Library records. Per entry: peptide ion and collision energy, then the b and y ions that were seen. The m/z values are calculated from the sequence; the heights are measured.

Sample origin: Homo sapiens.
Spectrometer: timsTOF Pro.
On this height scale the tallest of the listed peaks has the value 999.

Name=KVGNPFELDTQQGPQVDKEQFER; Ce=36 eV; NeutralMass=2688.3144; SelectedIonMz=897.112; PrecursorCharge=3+
226.119=839(y3++) 418.717=999(y6++) 579.289=127(y4) 615.312=782(b11++) 638.320=405(y10++)
643.356=236(b6) 666.831=547(y11++) 772.399=283(b7) 820.407=641(b15++) 836.426=297(y6)
869.942=471(b16++) 951.453=462(y7) 959.469=363(y16++) 1000.510=245(b9) 1101.557=613(b10)
1146.051=556(y19++) 1231.583=386(y21++) 1275.633=297(y10) 1281.117=236(y22++) 1332.654=42(y11)
1414.696=47(b13)
//

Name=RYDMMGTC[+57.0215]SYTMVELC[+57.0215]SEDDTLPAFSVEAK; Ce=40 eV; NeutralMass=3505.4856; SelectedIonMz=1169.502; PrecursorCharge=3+
347.193=467(y3) 446.261=246(y4) 533.293=218(y5) 680.361=131(y6) 697.280=215(b5)
749.285=383(b12++) 751.398=159(y7) 754.301=162(b6) 754.859=184(y14++) 798.819=330(b13++)
848.451=681(y8) 855.349=184(b7) 863.341=999(b14++) 919.883=190(b15++) 961.535=252(y9)
999.898=405(b16++) 1005.472=283(y18++) 1062.583=121(y10) 1070.992=398(y19++) 1107.935=252(b18++)
1121.516=215(y20++) 1165.449=277(b19++) 1177.610=196(y11) 1265.475=215(b10) 1273.486=339(b21++)
1292.637=137(y12) 1330.028=541(b22++) 1414.073=252(b24++) 1487.607=193(b25++) 1497.563=146(b12)
1668.742=283(y15)
//

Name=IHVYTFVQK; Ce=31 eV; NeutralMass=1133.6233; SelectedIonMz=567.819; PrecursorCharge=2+
251.150=999(b2) 275.171=457(y2) 350.219=850(b3) 513.282=552(b4) 521.308=434(y4)
614.330=280(b5) 622.356=402(y5) 761.398=344(b6) 785.419=597(y6) 860.466=235(b7)
884.488=936(y7) 1021.547=244(y8)
//

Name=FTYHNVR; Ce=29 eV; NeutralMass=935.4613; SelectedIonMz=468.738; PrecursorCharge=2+
274.187=330(y2) 388.230=361(y3) 525.289=708(y4) 663.289=46(b5) 688.353=999(y5)
762.357=298(b6) 789.400=666(y6)
//

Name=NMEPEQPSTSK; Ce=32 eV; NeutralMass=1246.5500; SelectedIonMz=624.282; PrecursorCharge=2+
246.091=571(b2) 375.133=428(b3) 519.277=999(y5) 647.336=904(y6) 776.378=387(y7)
873.431=829(y8) 1002.474=639(y9)
//

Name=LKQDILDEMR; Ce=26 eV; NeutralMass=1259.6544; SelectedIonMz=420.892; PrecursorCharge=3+
306.159=434(y2) 435.202=89(y3) 485.272=298(b4) 550.229=999(y4) 574.292=441(y9++)
598.356=271(b5) 663.313=228(y5) 776.397=321(y6) 891.424=248(y7)
//

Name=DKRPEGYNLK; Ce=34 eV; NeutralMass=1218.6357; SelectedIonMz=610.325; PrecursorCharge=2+
374.240=946(y3) 400.230=709(b3) 594.325=648(y5) 626.326=69(b5) 683.347=801(b6)
820.420=999(y7) 846.410=656(b7) 960.453=389(b8) 1073.537=374(b9)
//

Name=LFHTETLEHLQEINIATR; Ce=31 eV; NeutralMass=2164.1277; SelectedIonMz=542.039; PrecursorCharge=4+
276.167=744(y2) 347.204=439(y3) 398.219=649(b3) 460.288=716(y4) 499.266=439(b4)
529.304=461(y9++) 554.775=999(b9++) 574.331=383(y5) 611.317=500(b10++) 628.309=411(b5)
675.346=616(b11++) 687.415=488(y6) 729.357=333(b6) 739.867=716(b12++) 796.409=682(b13++)
816.457=433(y7) 842.441=411(b7) 853.431=278(b14++) 884.465=577(y15++) 944.516=422(y8)
971.483=616(b8) 1108.542=133(b9) 1221.626=250(b10)
//

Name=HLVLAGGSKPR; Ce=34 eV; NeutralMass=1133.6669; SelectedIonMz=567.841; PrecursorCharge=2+
251.150=515(b2) 463.303=194(b4) 487.299=510(y4) 544.320=352(y5) 591.361=143(b6)
601.342=194(y6) 672.379=571(y7) 785.463=352(y8) 884.531=999(y9) 997.615=392(y10)
//

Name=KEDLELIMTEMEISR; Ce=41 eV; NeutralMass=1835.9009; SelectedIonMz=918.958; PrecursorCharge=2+
486.256=635(b4) 615.298=432(b5) 635.318=999(y5) 764.361=635(y6) 841.467=855(b7)
865.408=728(y7) 996.449=533(y8) 1109.533=449(y9) 1222.617=220(y10) 1351.660=762(y11)
//

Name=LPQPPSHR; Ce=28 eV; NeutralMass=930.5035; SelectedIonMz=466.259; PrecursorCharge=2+
496.263=439(y4) 593.315=999(y5) 721.374=592(y6) 757.399=363(b7) 818.427=356(y7)
//

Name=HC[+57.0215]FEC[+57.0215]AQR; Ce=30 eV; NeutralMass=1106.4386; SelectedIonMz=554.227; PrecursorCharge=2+
303.178=763(y2) 534.245=396(y4) 574.208=999(b4) 810.356=763(y6) 970.387=505(y7)
//